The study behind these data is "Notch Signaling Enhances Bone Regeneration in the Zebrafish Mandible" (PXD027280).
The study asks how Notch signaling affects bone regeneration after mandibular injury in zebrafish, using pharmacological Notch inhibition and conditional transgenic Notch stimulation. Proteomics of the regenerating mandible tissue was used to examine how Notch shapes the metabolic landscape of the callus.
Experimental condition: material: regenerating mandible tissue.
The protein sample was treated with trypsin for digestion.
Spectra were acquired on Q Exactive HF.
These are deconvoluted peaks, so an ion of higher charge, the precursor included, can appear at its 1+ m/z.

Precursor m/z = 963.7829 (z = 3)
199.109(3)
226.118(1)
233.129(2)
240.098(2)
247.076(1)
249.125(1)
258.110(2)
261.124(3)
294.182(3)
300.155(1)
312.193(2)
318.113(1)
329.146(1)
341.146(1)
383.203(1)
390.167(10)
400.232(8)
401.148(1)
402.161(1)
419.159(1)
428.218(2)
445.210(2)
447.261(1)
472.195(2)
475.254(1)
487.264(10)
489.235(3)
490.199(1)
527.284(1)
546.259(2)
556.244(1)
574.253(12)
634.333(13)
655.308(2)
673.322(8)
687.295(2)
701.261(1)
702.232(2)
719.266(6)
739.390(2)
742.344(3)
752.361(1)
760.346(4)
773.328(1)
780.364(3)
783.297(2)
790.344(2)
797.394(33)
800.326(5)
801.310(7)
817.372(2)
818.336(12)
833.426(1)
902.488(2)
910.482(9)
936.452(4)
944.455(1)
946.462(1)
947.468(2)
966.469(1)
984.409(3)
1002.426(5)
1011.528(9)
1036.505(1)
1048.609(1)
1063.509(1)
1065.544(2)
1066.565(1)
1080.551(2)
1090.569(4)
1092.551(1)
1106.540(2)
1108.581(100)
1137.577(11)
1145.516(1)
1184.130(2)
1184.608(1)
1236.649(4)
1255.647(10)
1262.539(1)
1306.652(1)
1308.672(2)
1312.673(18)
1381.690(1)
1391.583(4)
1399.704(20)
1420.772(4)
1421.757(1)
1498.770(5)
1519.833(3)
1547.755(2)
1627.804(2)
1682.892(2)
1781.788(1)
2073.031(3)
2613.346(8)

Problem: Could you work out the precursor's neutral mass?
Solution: The expression (m/z − 1.00728) × 3 evaluates to 2888.327 Da.

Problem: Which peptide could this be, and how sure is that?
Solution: MDATANDVPSPYEVSGFPTIYFSPAGR
Certainty: 0.99

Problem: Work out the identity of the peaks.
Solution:
ion	m/z
y4	400.232
y5	487.264
y6	634.333
y7	797.394
y8	910.482
y9	1011.528
y10	1108.581
y11	1255.647
y12	1312.673
y13	1399.704
y14	1498.770
y15	1627.804
y19++	1036.505
b2	247.076
b3	318.113
b4	419.159
b5	490.199
b7	719.266
b8	818.336
b10	1002.426
b12	1262.539
b13	1391.583
b17	1781.788
y4-NH3	383.203
y7-NH3	780.364
y10-H2O	1090.569
y13-H2O	1381.690
b4-H2O	401.148
b7-H2O	701.261
b8-H2O	800.326
b8-NH3	801.310
b10-H2O	984.409
a8	790.344
PT internal	199.109
PAG internal	226.118
PY-CO internal	233.129
PY internal	261.124
PTI-H2O internal	294.182
PTI internal	312.193
NDV internal	329.146
PYE internal	390.167
TAND internal	402.161
PSPY internal	445.210
PTIY internal	475.254
PYEV internal	489.235
PSPYE internal	574.253
PSPYEV internal	673.322

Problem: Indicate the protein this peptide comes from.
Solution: Protein disulfide-isomerase (pdia3, A0A8M1NXI0), residues 424 to 450.

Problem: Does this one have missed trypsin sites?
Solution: Count: 0.